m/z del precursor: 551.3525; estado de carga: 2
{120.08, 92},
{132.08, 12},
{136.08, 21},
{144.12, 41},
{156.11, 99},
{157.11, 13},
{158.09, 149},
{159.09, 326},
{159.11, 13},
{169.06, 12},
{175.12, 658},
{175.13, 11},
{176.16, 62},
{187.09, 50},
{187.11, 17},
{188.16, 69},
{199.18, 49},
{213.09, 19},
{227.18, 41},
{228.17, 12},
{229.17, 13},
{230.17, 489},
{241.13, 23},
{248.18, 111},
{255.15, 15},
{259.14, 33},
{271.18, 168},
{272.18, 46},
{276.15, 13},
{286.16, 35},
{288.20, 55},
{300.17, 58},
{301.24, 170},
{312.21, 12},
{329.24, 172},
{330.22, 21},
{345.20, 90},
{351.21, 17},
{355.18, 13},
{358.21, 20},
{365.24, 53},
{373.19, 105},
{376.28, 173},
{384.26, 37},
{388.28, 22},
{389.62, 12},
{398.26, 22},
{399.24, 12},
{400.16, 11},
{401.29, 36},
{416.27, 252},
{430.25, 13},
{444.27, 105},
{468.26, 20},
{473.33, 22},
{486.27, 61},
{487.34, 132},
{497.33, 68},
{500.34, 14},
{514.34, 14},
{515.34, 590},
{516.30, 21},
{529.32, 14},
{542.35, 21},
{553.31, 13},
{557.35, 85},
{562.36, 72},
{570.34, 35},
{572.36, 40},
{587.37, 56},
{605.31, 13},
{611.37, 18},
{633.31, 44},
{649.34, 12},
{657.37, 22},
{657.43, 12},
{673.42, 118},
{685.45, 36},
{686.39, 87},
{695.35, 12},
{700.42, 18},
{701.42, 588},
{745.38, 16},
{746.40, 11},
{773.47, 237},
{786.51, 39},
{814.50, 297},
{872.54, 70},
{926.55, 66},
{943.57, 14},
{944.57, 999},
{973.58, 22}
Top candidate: [TMT6plex]-VSVWLLR
Confidence: near certain
Mods: a TMT 6/10/11-plex tag on the N-terminus
Formula: C50[13C]4H89N12[15N]O11
Intensity explained: 63%
Bond coverage: 6 of 6
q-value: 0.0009
From protein: UDP-glucuronosyltransferase 1A6 (UGT1A6, P19224)
Measured neutral mass: 1100.690 Da
Residues the ladder does not order: none
Fragment assignments:
y_1-H2O 157.11
y_1-NH3 158.09
imm. W 159.09
SV-CO internal 159.11
y_1 175.12
SV internal 187.11
LL-CO internal 199.18
LL internal 227.18
intact tag 230.17
y_2-NH3 271.18
WL-CO internal 272.18
VW internal 286.16
y_2 288.20
WL internal 300.17
a_1 301.24
b_1 329.24
SVW-H2O internal 355.18
SVW internal 373.19
y_3-NH3 384.26
a_2 388.28
b_2-H2O 398.26
VWL internal 399.24
y_3 401.29
b_2 416.27
SVWL internal 486.27
a_3 487.34
b_3-H2O 497.33
b_3 515.34
p-H2O++ 542.35
y_4-NH3 570.34
y_4 587.37
a_4 673.42
b_4 701.42
y_6 773.47
a_5 786.51
b_5 814.50

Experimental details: Sample source (organism): Homo sapiens. Conditions of this sample: material: lung tissue; clinical group: never-smoker lung adenocarcinoma without EGFR or ALK alteration; extract: tryptic peptides, high-pH reversed-phase fraction, global proteome; fraction: 5. enzyme=trypsin. The spectra come from Q Exactive, and fragmentation was by HCD.